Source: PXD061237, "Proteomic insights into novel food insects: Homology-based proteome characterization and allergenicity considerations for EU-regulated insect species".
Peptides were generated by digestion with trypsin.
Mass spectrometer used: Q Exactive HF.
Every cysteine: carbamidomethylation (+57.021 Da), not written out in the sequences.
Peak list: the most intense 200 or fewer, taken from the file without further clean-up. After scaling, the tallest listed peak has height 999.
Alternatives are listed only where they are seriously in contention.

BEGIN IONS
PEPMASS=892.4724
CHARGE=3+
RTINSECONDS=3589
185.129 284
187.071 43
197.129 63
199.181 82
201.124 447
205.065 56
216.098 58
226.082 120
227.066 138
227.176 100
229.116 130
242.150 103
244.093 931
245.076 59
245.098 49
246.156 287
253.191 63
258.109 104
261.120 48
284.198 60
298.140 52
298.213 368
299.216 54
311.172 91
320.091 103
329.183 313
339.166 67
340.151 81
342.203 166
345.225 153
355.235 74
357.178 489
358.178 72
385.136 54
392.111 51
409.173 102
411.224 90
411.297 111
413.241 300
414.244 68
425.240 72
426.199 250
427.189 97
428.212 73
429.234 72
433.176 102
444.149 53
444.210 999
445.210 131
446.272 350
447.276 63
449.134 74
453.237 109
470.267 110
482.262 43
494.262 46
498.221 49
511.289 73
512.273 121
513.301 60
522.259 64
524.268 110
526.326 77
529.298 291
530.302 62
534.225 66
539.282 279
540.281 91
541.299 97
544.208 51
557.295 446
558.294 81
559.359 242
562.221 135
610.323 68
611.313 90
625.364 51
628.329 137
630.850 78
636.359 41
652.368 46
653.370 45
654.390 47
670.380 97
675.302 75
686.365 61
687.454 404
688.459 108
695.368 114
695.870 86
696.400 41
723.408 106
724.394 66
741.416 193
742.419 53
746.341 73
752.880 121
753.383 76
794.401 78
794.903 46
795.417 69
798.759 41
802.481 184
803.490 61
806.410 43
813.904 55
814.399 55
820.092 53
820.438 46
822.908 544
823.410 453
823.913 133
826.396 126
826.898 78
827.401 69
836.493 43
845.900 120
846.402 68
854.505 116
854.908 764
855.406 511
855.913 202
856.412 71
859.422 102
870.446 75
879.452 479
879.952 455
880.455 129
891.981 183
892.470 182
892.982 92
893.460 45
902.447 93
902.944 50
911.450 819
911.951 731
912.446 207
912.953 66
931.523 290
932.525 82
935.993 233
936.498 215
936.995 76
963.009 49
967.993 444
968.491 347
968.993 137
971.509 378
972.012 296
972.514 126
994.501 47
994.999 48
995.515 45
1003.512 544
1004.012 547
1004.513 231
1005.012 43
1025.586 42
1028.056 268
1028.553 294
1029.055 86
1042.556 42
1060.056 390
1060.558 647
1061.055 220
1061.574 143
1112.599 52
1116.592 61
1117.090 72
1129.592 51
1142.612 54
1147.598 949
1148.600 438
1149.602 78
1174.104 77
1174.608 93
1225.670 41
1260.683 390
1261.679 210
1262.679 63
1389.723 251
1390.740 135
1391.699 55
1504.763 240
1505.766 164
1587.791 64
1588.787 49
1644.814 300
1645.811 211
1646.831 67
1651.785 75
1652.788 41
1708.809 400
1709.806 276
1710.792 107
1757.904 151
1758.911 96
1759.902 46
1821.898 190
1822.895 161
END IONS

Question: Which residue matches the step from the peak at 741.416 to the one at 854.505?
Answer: A residue mass of 113.084, that of leucine or isoleucine (L/I), matches the observed gap of 113.089.

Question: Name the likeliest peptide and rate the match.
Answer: SLQDIIAILGM[+15.9949]DELSEEDKLTVAR (99%)

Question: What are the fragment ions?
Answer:
185.129  internal-IA
199.181  internal-II-CO
201.124  b_2
205.065  internal-GM[+15.9949]
216.098  internal-QD-CO
227.066  internal-DE-H2O
227.176  internal-II
242.150  internal-LQ
244.093  internal-QD
245.076  internal-DE
245.098  internal-QD 13C
246.156  y_2
284.198  internal-ILG
298.213  internal-IIA
299.216  internal-IIA 13C
311.172  b_3-H2O
320.091  internal-GM[+15.9949]D
329.183  b_3
342.203  internal-DII
345.225  y_3
355.235  internal-AILG
357.178  internal-LQD
358.178  internal-LQD 13C
392.111  internal-M[+15.9949]DE
411.297  internal-IIAI
413.241  internal-DIIA
414.244  internal-DIIA 13C
426.199  b_4-H2O
433.176  internal-LGM[+15.9949]D
444.210  b_4
445.210  b_4 13C
446.272  y_4
447.276  y_4 13C
449.134  internal-GM[+15.9949]DE
529.298  a_5
530.302  a_5 13C
539.282  b_5-H2O
540.281  b_5-H2O 13C
557.295  b_5
558.294  b_5 13C
559.359  y_5
630.850  y_11 2+
652.368  b_6-H2O
670.380  b_6
686.365  y_12-H2O 2+
687.454  y_6
688.459  y_6 13C
695.368  y_12 2+
695.870  y_12 2+ 13C
723.408  b_7-H2O
724.394  b_7-NH3
741.416  b_7
742.419  b_7 13C
752.880  y_13 2+
753.383  y_13 2+ 13C
794.401  y_14-CH4SO 2+
794.903  y_14-CH4SO 2+ 13C
802.481  y_7
803.490  y_7 13C
822.908  y_15-CH4SO 2+
823.410  y_15-CH4SO 2+ 13C
823.913  y_15-CH4SO 2+ 13C2
826.396  y_14 2+
826.898  y_14 2+ 13C
827.401  y_14 2+ 13C2
836.493  b_8-H2O
845.900  y_15-H2O 2+
846.402  y_15-H2O 2+ 13C
854.505  b_8
854.908  y_15 2+
855.406  y_15 2+ 13C
855.913  y_15 2+ 13C2
856.412  y_15 2+ 13C3
879.452  y_16-CH4SO 2+
879.952  y_16-CH4SO 2+ 13C
880.455  y_16-CH4SO 2+ 13C2
892.470  precursor 3+
902.447  y_16-H2O 2+
902.944  y_16-H2O 2+ 13C
911.450  y_16 2+
911.951  y_16 2+ 13C
912.446  y_16 2+ 13C2
912.953  y_16 2+ 13C3
931.523  y_8
932.525  y_8 13C
935.993  y_17-CH4SO 2+
936.498  y_17-CH4SO 2+ 13C
936.995  y_17-CH4SO 2+ 13C2
967.993  y_17 2+
968.491  y_17 2+ 13C
968.993  y_17 2+ 13C2
971.509  y_18-CH4SO 2+
972.012  y_18-CH4SO 2+ 13C
972.514  y_18-CH4SO 2+ 13C2
994.501  y_18-H2O 2+
994.999  y_18-H2O 2+ 13C
1003.512  y_18 2+
1004.012  y_18 2+ 13C
1004.513  y_18 2+ 13C2
1005.012  y_18 2+ 13C3
1028.056  y_19-CH4SO 2+
1028.553  y_19-CH4SO 2+ 13C
1029.055  y_19-CH4SO 2+ 13C2
1042.556  y_9-H2O
1060.056  y_19 2+
1060.558  y_9
1116.592  y_20 2+
1117.090  y_20 2+ 13C
1129.592  y_10-H2O
1147.598  y_10
1148.600  y_10 13C
1149.602  y_10 13C2
1174.104  y_21 2+
1174.608  y_21 2+ 13C
1260.683  y_11
1261.679  y_11 13C
1262.679  y_11 13C2
1389.723  y_12
1504.763  y_13
1505.766  y_13 13C
1587.791  y_14-CH4SO
1588.787  y_14-CH4SO 13C
1644.814  y_15-CH4SO
1645.811  y_15-CH4SO 13C
1651.785  y_14
1652.788  y_14 13C
1708.809  y_15
1709.806  y_15 13C
1757.904  y_16-CH4SO
1758.911  y_16-CH4SO 13C
1759.902  y_16-CH4SO 13C2
1821.898  y_16
1822.895  y_16 13C

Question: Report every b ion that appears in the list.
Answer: b2, b3, b4, b5, b6, b7 and b8.

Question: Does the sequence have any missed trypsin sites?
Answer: 1, on the C-terminal side of K19.